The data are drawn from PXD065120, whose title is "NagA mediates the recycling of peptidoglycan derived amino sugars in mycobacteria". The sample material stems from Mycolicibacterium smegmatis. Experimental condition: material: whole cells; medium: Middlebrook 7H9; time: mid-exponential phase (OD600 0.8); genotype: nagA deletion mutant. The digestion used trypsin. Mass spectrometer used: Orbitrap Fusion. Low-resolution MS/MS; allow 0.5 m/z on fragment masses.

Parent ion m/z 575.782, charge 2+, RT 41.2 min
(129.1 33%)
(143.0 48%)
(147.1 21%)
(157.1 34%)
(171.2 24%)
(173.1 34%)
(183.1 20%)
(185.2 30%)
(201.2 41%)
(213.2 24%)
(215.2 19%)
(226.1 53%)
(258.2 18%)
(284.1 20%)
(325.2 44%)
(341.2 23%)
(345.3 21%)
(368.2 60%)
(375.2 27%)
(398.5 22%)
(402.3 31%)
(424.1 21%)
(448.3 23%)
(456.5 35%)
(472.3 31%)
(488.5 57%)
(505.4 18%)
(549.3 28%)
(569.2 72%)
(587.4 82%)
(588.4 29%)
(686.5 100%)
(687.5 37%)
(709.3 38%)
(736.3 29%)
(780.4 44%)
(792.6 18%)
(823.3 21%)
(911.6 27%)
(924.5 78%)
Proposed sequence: EAGIAC(cam)FGPTK, high, 99%
PTMs: carbamidomethylation on C6
Calculated monoisotopic mass: 1149.5488 Da
Explained intensity: 23%
Cleavages seen: 8 of 10
From protein: Phosphoribosylamine--glycine ligase (purD, I7GFT2)
Location: 84-94
Measured neutral mass: 1149.549 Da
Stretches of unproven order: E1-A2, P9-T10
Assigned peaks: 129.1 y1-18; 147.1 y1; 173.1 a2; 183.1 b2-18; 201.2 b2; 258.2 b3; 345.3 y3; 402.3 y4; 549.3 y5; 709.3 y6; 780.4 y7